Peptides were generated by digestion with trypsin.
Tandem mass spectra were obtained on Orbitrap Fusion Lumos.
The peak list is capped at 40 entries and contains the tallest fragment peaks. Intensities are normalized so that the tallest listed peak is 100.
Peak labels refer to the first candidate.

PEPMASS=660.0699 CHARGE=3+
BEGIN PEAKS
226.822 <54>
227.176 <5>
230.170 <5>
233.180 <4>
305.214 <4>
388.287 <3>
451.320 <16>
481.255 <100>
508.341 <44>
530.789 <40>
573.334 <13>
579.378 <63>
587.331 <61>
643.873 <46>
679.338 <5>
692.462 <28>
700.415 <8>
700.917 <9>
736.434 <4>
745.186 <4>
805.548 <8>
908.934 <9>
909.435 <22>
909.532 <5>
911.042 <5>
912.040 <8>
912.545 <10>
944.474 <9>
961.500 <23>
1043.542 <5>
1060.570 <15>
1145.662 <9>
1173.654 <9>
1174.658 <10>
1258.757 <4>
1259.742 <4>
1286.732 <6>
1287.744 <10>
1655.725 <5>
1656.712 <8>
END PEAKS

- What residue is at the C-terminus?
  The residue is lysine (K).

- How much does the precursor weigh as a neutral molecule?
  Using (m/z − 1.00728) × 3, the mass is 1977.188 Da.

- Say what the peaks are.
  451.320	y1 +K(tmtpro)
508.341	y2 +G
579.378	y3 +A
692.462	y4 +I
805.548	y5 +L
961.500	b6
481.255	b6^2
1060.570	b7 +V
530.789	b7^2
1173.654	b8 +I
587.331	b8^2
1286.732	b9 +L
643.873	b9^2
700.415	b10^2 +I
944.474	b6-NH3
1043.542	b7-NH3
1145.662	a8
227.176	internal IL
305.214	intact tag
700.917	b10^2+i
1174.658	b8+i
1287.744	b9+i

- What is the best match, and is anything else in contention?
  (tmtpro)-RAQEGDVILIAGK(tmtpro)
Reliability: very high, 99%

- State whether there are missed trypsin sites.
  Missed sites: 1, after R1.

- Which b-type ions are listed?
  b6, b7, b8, b9 and b10.

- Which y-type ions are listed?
  y1, y2, y3, y4 and y5.

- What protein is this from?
  UDP-N-acetylmuramoyl-L-alanyl-D-glutamate--2,6-diaminopimelate ligase (murE, Q6MIF4), residues 456 to 468.